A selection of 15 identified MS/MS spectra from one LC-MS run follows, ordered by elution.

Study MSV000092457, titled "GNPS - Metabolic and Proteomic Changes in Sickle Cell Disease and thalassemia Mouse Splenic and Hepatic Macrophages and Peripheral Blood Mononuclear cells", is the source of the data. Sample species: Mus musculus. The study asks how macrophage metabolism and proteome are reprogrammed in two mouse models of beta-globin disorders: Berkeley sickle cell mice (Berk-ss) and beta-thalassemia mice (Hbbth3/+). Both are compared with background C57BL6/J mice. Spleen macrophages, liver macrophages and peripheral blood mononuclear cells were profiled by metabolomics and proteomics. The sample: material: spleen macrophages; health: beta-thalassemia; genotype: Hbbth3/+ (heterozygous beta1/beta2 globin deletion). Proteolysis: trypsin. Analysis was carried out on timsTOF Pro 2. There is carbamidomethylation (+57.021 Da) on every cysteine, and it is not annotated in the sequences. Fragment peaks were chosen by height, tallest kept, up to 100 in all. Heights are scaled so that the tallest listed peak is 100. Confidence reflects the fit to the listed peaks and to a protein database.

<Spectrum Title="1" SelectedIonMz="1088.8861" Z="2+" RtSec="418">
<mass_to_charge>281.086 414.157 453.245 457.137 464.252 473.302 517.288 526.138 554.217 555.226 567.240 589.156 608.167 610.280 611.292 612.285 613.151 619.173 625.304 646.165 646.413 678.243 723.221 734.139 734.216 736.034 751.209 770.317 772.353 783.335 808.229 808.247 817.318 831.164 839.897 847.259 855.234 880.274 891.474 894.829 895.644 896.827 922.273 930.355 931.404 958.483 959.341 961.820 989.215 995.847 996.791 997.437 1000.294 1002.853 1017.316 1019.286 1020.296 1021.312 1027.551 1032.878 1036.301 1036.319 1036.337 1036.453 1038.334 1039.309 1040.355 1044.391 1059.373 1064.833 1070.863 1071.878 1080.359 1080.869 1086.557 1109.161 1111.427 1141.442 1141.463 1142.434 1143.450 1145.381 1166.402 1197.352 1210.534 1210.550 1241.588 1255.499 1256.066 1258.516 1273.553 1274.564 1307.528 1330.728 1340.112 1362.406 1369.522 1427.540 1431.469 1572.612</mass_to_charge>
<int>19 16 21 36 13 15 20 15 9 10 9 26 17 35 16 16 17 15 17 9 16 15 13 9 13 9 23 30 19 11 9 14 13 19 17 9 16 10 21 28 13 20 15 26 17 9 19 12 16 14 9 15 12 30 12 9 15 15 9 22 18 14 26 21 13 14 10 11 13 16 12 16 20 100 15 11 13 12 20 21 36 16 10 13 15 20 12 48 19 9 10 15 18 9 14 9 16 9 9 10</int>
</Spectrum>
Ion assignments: 1255.499: y10, 610.280: y5, 1002.853: y18²⁺, 770.317: y6, 589.156: b6-H2O, 930.355: y7, 751.209: b8, 1080.359: parent-NH3²⁺, 1369.522: y11, 922.273: b10, 1036.319: b11, 723.221: a8, 1141.442: y9, 1044.391: y8, 646.165: b7-H2O, 808.229: b9, 1019.286: b11-NH3
Suggested sequence: DGGCCGGSGNNPNCCM[Oxidation]SQTK
Assignment confidence: good, 90%

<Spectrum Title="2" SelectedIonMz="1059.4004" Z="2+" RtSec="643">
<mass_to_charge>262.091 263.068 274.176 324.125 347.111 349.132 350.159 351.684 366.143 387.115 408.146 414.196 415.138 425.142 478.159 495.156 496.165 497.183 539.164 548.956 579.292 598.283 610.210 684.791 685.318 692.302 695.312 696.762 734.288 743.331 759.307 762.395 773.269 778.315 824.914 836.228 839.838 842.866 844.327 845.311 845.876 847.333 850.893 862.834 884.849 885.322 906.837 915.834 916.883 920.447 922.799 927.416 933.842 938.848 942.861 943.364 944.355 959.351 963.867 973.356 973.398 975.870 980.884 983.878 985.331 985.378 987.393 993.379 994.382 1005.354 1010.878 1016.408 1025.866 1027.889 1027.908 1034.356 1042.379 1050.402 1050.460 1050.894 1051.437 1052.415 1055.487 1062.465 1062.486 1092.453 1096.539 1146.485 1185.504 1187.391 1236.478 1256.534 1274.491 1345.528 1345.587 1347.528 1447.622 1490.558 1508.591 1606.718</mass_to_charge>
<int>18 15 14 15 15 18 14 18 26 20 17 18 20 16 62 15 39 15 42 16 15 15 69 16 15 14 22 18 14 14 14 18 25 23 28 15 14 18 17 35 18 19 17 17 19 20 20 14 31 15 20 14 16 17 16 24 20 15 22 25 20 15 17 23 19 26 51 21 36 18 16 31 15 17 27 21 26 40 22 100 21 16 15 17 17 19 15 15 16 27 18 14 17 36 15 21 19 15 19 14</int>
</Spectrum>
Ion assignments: 1050.894: parent-NH3²⁺, 610.210: y5, 478.159: y4-H2O, 1050.402: parent-H2O²⁺, 496.165: y4, 1345.528: b13, 1016.408: b10, 773.269: y6, 973.356: y8, 943.364: b17²⁺ M+1, 993.379: b18²⁺, 906.837: y16-H2O²⁺, 1508.591: b14, 349.132: y3, 1274.491: b12, 844.327: y7, 933.842: b17-H2O²⁺, 942.861: b17²⁺, 959.351: y17²⁺, 1490.558: b14-H2O, 915.834: y16²⁺
Suggested sequence: LSSSHQGM[Oxidation]GDEEAYNM[Oxidation]DTN
Assignment confidence: firm, 99%

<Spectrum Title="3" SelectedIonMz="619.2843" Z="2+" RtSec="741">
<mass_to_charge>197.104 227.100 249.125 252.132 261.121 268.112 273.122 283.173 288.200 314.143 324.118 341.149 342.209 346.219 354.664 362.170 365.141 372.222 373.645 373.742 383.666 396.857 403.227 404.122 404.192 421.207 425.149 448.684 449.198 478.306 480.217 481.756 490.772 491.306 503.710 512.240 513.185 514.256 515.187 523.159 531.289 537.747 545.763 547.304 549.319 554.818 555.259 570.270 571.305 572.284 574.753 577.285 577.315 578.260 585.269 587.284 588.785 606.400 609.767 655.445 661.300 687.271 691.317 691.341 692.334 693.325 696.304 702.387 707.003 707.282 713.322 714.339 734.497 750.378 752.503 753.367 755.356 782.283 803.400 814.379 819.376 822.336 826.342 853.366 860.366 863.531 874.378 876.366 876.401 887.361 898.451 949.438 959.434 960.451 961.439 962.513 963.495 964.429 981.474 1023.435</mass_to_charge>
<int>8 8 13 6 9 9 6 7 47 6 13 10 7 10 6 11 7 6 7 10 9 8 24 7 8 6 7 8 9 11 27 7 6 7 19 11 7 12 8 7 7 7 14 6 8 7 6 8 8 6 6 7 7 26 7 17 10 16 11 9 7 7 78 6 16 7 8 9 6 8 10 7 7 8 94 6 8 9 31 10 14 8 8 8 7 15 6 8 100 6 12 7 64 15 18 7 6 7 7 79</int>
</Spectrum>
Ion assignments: 876.401: y7, 1023.435: y8, 691.317: y5, 959.434: y8-CH4SO, 288.200: y2, 403.227: y3, 503.710: y8-NH3²⁺, 587.284: parent-CH4SO²⁺, 819.376: y6, 514.256: y4-NH3, 362.170: b3, 707.282: b6, 404.122: internal CQD, 531.289: y4
Suggested sequence: TLM[Oxidation]GQCQDLR
Assignment confidence: firm, 99%
Probably mixed in: QM[Oxidation]FTQM[Oxidation]YQK, 2+, precursor 618.77. Ions: 585.269: y4, 713.322: y5, 814.379: y6, 961.439: y7

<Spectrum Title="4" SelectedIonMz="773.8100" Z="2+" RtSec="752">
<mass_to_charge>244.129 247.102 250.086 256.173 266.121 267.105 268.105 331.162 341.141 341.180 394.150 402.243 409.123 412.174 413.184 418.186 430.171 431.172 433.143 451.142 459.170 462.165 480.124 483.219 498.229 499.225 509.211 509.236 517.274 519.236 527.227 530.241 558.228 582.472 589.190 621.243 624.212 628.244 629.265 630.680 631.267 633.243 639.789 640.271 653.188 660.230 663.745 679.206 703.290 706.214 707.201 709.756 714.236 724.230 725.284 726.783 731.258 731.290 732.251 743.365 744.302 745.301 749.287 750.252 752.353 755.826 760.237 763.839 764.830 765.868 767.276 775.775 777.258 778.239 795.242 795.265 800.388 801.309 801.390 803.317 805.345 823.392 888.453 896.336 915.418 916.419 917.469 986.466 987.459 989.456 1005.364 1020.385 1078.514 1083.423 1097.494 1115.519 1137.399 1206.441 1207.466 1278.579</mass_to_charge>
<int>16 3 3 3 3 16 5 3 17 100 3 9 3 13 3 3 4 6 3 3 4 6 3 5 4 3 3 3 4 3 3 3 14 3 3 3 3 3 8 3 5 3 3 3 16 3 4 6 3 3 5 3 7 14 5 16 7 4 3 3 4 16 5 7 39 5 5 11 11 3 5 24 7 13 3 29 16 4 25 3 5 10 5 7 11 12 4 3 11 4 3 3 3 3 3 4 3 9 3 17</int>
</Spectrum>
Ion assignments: 341.180: y3, 752.353: y7, 795.265: b7, 244.129: y2, 653.188: b5, 724.230: b6, 778.239: b7-NH3, 823.392: y8, 1206.441: b11, 777.258: b7-H2O, 462.165: internal M[Oxidation]NEA, 707.201: b6-NH3, 509.236: y5-H2O, 409.123: internal M[Oxidation]M[Oxidation]N, 660.230: b6-CH4SO, 1020.385: b9, 706.214: b6-H2O, 589.190: b5-CH4SO
Suggested sequence: DM[Oxidation]M[Oxidation]NEAAPQDAPPQ
Assignment confidence: good, 90%

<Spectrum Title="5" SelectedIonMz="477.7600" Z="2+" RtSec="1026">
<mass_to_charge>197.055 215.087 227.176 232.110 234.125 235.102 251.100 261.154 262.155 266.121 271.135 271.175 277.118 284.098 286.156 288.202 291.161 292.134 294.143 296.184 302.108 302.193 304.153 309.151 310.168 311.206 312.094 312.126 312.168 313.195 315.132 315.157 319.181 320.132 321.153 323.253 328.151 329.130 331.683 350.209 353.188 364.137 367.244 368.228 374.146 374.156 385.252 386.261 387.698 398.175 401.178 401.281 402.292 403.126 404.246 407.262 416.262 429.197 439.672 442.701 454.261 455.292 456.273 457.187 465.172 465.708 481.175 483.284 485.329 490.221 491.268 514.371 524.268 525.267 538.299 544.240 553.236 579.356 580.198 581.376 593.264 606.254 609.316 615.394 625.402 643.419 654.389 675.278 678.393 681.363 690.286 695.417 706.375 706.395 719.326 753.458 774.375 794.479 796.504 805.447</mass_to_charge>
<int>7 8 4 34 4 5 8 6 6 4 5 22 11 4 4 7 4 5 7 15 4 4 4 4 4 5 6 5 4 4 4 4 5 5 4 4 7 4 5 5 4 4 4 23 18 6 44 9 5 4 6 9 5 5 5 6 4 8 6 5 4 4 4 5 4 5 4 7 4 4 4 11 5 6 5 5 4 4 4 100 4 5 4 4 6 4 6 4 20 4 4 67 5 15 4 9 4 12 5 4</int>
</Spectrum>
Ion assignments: 581.376: y5, 695.417: y6, 385.252: y3, 232.110: a2, 368.228: y3-NH3, 271.175: y2-NH3, 678.393: y6-NH3, 374.146: b3, 794.479: y7, 288.202: y2, 407.262: internal PVPI, 367.244: y3-H2O, 553.236: b5-NH3
Suggested sequence: CVNPVPIR
Assignment confidence: firm, 99%

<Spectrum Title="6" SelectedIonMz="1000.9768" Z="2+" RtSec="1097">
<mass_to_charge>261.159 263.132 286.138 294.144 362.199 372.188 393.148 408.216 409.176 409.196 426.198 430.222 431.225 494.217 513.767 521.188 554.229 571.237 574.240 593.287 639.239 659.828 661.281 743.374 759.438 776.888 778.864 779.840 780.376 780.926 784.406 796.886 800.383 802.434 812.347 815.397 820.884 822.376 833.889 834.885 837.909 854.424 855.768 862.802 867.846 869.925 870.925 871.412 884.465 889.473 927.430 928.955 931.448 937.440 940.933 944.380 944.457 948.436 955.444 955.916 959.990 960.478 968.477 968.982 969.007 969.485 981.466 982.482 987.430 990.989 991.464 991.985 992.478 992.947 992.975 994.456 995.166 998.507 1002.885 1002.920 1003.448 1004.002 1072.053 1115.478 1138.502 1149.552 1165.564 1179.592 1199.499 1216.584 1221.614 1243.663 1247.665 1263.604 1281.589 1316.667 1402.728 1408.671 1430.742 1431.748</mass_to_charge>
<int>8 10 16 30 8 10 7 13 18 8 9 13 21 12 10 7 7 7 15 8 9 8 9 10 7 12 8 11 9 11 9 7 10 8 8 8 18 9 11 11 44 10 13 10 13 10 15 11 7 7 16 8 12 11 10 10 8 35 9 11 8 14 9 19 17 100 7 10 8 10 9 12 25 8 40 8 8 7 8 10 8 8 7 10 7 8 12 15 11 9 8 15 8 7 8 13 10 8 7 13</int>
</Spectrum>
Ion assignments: 992.975: parent-NH3²⁺ M+1, 948.436: b9-NH3, 294.144: y2, 992.478: parent-NH3²⁺, 431.225: b4-H2O, 968.982: parent-CH4SO²⁺, 409.176: y3, 1179.592: b11, 1316.667: b12, 1165.564: y9, 991.985: parent-H2O²⁺, 869.925: y15²⁺, 854.424: b15²⁺, 1216.584: y10-CH4SO, 822.376: y6, 1408.671: y11, 593.287: b6, 554.229: y4-H2O, 796.886: b14²⁺
Suggested sequence: YVVSGSKDETIHIYDM[Oxidation]K
Assignment confidence: good, 90%

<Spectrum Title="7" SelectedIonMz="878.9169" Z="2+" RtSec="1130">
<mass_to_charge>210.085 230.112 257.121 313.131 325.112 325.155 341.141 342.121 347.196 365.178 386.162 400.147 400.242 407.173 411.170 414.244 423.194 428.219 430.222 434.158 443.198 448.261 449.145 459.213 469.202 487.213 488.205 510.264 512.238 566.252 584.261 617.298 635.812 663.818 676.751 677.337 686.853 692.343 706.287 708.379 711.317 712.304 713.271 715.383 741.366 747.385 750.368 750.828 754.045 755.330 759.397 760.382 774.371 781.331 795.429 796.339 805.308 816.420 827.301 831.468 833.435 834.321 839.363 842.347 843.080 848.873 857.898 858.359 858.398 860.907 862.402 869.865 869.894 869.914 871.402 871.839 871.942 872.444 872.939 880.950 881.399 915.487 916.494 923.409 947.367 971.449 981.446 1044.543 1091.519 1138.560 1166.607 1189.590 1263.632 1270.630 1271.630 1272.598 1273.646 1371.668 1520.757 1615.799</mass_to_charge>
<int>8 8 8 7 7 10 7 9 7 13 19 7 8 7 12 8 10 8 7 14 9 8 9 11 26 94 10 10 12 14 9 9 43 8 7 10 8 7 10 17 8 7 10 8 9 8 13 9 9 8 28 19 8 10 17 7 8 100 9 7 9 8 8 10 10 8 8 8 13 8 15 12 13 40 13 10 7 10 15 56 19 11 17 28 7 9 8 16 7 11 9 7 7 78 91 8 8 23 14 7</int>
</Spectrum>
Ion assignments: 816.420: y8, 487.213: b5, 1271.630: y12 M+1, 1270.630: y12, 635.812: y12²⁺, 869.914: parent-H2O²⁺, 923.409: b9-H2O, 759.397: y7, 469.202: b5-H2O, 1371.668: y13, 386.162: b4, 1044.543: y10, 566.252: b6-H2O, 750.368: y14²⁺, 915.487: y9, 677.337: y13-H2O²⁺, 842.347: b8, 584.261: b6, 741.366: y14-H2O²⁺, 230.112: a3
Suggested sequence: ADAQTPEEVGPSEASLR
Assignment confidence: firm, 99%

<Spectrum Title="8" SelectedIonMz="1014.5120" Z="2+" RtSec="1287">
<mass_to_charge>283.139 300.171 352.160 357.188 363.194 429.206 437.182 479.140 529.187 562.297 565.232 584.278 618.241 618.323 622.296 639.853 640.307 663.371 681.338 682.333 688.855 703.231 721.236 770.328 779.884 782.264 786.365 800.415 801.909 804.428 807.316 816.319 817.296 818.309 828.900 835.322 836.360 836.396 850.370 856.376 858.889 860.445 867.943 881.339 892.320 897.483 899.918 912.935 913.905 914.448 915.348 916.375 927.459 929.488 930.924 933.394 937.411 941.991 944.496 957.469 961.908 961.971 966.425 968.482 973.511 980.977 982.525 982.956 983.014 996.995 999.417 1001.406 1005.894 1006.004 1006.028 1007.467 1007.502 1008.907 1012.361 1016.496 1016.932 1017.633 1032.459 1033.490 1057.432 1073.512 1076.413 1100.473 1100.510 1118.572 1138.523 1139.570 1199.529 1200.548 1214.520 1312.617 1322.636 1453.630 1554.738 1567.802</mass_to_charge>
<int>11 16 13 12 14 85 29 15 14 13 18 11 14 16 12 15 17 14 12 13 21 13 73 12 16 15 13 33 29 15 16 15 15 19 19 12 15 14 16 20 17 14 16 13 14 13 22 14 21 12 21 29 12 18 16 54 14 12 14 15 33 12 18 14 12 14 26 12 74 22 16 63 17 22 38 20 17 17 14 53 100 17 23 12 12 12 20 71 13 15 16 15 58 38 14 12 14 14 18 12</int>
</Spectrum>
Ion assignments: 429.206: b4, 800.415: y14²⁺, 1006.004: parent-NH3²⁺, 640.307: b6, 300.171: b3, 618.323: y5, 804.428: y7, 927.459: b17²⁺, 622.296: b6-H2O, 283.139: b3-NH3
Suggested sequence: GNKEPNPM[Oxidation]VQLSVQDVTR
Assignment confidence: good, 90%

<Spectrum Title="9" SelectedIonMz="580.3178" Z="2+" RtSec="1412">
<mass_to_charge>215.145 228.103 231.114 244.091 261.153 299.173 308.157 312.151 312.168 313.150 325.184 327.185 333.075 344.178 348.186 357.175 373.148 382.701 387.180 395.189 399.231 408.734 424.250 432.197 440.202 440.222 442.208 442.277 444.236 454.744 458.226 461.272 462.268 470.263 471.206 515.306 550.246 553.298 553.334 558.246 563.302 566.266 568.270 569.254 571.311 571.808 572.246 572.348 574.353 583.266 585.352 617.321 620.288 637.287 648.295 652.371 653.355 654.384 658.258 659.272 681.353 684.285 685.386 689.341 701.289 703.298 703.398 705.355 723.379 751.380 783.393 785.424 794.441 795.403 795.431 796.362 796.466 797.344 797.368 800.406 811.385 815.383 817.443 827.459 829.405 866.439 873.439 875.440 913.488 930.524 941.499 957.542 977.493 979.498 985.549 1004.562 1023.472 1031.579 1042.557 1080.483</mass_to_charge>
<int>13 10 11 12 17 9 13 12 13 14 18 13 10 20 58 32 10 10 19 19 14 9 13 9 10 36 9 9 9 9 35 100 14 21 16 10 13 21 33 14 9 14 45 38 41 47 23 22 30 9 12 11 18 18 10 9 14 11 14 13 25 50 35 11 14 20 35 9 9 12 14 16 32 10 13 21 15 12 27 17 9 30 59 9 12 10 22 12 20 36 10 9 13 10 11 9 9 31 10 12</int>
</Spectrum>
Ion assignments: 461.272: y4, 817.443: y7, 348.186: y3, 571.808: parent-NH3²⁺, 568.270: b5-H2O, 571.311: parent-H2O²⁺, 569.254: b5-NH3, 440.222: b4-NH3, 930.524: y8, 685.386: y6-H2O, 458.226: internal TINE, 703.398: y6, 357.175: internal INE, 794.441: b7-H2O, 1031.579: y9, 574.353: y5, 681.353: b6-H2O, 470.263: internal INEI, 913.488: y8-NH3, 325.184: b3-H2O, 800.406: y7-NH3, 261.153: y2, 795.431: b7-NH3
Suggested sequence: QTINEILSNK
Assignment confidence: firm, 99%

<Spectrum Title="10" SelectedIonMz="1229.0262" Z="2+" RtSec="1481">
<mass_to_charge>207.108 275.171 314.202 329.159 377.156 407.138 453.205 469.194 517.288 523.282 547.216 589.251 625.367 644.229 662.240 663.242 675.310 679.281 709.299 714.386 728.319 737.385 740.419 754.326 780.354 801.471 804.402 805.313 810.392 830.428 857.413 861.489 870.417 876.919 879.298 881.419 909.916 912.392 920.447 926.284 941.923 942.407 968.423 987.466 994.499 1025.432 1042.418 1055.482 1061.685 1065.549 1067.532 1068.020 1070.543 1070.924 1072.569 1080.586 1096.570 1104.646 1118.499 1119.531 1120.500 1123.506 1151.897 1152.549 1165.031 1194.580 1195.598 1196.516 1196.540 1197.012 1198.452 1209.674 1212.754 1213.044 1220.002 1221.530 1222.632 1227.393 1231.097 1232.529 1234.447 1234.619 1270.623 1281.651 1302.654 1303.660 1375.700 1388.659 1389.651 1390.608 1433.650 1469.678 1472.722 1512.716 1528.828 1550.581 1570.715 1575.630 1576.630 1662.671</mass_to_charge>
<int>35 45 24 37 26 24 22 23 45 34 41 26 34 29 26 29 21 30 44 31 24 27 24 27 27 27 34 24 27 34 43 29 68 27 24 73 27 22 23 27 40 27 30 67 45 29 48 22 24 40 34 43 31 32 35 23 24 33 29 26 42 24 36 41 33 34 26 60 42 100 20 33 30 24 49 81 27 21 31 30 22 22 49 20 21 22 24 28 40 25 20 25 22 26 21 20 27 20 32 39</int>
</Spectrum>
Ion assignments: 881.419: y7, 275.171: y2, 994.499: y8, 1065.549: y9, 1389.651: y12 M+1, 523.282: y4, 1194.580: y10, 1576.630: b14, 1388.659: y12, 662.240: b6-NH3
Suggested sequence: QGDQYSCMVGHEALPM[Oxidation]NFTQK
Assignment confidence: good, 90%

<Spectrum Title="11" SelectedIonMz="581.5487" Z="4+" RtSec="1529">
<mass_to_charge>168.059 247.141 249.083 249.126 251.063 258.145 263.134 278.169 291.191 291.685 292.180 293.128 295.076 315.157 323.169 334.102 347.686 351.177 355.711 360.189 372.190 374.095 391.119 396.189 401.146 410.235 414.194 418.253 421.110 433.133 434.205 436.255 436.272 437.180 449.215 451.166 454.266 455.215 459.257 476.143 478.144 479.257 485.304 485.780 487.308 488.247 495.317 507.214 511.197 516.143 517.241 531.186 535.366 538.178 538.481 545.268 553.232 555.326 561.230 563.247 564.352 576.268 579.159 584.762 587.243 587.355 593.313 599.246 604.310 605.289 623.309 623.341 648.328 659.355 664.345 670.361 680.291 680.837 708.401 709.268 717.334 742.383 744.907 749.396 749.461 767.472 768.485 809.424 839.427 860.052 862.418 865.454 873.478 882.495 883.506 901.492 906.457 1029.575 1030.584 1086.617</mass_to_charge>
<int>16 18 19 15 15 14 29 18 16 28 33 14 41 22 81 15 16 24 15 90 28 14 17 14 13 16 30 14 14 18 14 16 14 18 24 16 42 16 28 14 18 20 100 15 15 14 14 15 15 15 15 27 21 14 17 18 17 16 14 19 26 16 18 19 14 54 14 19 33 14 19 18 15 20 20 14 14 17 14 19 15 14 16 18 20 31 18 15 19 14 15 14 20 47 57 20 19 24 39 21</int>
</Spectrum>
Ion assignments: 485.304: y4, 882.495: y8, 295.076: b2, 767.472: y7, 291.685: y5²⁺, 531.186: b5-CH4SO, 1029.575: y9
Suggested sequence: M[Oxidation]M[Oxidation]ENGIKPVYVFDGKPPQLK
Assignment confidence: good, 90%

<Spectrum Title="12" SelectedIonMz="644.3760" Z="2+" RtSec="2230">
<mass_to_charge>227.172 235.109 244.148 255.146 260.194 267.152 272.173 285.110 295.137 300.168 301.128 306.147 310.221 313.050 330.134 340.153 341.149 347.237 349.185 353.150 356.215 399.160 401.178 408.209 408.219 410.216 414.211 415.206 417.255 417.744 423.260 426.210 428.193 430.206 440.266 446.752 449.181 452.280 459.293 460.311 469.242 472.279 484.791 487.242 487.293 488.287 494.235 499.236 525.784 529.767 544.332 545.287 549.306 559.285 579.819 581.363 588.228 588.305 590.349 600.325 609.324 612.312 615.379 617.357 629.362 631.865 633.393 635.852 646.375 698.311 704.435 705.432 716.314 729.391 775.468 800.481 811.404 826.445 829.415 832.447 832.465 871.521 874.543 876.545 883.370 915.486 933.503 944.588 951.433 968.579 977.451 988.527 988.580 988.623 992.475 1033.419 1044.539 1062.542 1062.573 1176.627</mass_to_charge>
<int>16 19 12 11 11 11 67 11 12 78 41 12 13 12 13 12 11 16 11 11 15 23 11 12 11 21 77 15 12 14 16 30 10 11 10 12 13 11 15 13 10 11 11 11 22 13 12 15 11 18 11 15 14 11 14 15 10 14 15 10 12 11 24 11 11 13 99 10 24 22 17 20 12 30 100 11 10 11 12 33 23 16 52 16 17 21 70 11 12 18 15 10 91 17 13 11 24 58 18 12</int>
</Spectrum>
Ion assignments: 775.468: y7, 633.393: y5, 988.580: y9, 300.168: b2, 414.211: b3, 272.173: a2, 874.543: y8, 487.293: internal PLYL, 704.435: y6, 423.260: y3, 260.194: y2, 635.852: parent-NH3²⁺
Suggested sequence: LWNVAAPLYLK
Assignment confidence: firm, 99%

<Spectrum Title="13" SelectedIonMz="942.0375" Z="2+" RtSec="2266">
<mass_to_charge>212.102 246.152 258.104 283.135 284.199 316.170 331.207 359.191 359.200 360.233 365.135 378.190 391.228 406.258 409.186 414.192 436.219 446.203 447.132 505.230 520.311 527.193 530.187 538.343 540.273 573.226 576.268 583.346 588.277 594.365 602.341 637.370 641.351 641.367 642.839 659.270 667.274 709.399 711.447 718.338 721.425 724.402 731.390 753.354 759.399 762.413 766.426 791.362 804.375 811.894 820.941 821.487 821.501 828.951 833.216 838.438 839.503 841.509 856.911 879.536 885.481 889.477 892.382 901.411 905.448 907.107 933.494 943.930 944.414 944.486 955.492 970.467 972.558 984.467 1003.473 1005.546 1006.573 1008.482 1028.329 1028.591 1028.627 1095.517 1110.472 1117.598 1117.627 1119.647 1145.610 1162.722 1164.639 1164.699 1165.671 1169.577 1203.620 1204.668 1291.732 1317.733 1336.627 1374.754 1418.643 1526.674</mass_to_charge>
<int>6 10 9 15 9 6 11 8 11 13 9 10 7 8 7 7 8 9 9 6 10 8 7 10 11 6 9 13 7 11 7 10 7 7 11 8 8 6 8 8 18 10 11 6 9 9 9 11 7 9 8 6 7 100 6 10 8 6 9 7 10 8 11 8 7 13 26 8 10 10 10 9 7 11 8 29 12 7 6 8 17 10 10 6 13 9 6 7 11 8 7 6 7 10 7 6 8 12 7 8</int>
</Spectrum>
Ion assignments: 828.951: y17²⁺, 933.494: y9, 1117.627: y11, 1374.754: y14, 331.207: y3, 1204.668: y12, 885.481: y18²⁺, 879.536: b9, 1317.733: y13
Suggested sequence: LLPGQGLSLAISDSSIGVR
Assignment confidence: firm, 99%

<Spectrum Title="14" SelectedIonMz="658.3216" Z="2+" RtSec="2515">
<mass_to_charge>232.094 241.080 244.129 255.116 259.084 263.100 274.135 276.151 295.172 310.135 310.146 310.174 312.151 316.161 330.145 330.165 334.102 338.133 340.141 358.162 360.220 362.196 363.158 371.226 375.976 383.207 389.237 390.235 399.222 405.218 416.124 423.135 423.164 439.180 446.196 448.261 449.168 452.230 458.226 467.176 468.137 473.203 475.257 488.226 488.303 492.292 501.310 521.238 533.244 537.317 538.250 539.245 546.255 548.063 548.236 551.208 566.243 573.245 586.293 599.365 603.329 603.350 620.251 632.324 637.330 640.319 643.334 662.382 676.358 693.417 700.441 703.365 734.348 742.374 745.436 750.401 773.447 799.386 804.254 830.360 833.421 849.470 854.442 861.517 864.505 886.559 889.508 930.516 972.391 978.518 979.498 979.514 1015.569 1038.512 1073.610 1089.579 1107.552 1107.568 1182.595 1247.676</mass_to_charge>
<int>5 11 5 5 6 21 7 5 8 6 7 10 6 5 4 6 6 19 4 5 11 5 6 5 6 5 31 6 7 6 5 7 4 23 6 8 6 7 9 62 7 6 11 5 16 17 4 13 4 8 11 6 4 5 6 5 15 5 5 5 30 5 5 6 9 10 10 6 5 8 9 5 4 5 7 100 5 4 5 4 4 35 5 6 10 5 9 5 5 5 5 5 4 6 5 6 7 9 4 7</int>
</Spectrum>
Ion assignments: 750.401: y6, 467.176: b4, 849.470: y7, 389.237: y3, 603.329: y5, 439.180: a4, 338.133: b3, 488.303: y4, 566.243: b5, 538.250: a5, 1107.552: y9, 310.135: a3, 449.168: b4-H2O, 548.236: b5-H2O, 979.514: y8 M+1, 276.151: y2, 978.518: y8, 371.226: y3-H2O, 358.162: internal EEV
Suggested sequence: [Gln->pyro-Glu]-QPEEVFDVLEK
Assignment confidence: firm, 99%

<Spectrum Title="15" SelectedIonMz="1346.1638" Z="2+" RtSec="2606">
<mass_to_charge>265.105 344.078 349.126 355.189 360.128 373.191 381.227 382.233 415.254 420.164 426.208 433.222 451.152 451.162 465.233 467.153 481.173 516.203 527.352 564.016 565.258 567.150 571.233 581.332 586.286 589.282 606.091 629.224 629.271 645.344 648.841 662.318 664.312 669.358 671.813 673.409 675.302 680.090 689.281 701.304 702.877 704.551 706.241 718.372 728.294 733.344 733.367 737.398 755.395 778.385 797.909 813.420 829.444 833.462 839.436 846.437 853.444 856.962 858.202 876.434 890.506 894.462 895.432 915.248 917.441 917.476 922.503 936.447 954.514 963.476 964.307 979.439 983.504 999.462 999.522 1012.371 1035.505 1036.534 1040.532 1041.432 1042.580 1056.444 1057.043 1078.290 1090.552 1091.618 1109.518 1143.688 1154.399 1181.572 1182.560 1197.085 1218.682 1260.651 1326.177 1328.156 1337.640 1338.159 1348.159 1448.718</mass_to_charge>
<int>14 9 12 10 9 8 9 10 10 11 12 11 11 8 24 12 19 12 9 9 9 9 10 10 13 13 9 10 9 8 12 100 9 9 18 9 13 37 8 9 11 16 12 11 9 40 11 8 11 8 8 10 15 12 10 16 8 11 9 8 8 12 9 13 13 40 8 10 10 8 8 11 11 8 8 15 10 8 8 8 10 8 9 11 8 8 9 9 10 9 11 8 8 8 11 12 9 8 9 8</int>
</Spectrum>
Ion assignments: 662.318: y6, 733.344: y7, 917.476: y9, 465.233: b4, 846.437: y8, 894.462: b9, 718.372: b7-H2O, 1337.640: parent-NH3²⁺, 565.258: y5, 1181.572: b12, 669.358: y7-CH4SO, 876.434: b9-H2O, 963.476: b10-H2O
Suggested sequence: TSLYLASSASAEFFADIALAPM[Oxidation]EAAK
Assignment confidence: good, 90%